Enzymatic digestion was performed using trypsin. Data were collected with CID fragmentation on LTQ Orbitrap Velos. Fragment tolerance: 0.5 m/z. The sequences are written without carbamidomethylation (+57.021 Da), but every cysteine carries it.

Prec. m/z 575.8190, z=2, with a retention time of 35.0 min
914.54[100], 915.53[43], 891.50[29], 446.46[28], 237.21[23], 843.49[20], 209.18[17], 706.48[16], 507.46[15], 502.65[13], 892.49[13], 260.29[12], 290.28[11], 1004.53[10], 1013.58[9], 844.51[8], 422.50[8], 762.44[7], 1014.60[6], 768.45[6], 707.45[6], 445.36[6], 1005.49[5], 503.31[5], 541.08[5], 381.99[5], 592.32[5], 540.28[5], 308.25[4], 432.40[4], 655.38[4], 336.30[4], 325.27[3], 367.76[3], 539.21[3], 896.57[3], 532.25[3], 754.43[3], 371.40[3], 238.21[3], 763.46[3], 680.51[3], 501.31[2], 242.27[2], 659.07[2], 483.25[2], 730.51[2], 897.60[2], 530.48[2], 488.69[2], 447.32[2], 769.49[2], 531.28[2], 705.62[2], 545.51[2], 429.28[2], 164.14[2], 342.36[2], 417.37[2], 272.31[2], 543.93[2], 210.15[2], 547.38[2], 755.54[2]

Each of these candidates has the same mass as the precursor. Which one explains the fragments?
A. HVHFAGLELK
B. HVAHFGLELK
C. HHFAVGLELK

B; HVAHFGLELK. Matches (b and y ions) = 13 for A, 18 for B and 12 for C.

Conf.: 99%
Matched peaks:
209.18,a2
237.21,b2
242.27,y2-H2O
260.29,y2
290.28,b3-H2O
308.25,b3
445.36,b4
446.46,b8 2+
507.46,y9 2+
592.32,b5
706.48,y6
707.45,y6 iso1
762.44,b7
763.46,b7 iso1
843.49,y7
844.51,y7 iso1
891.50,b8
892.49,b8 iso1
896.57,y8-H2O
914.54,y8
915.53,y8 iso1
1004.53,b9
1005.49,b9 iso1
1013.58,y9
1014.60,y9 iso1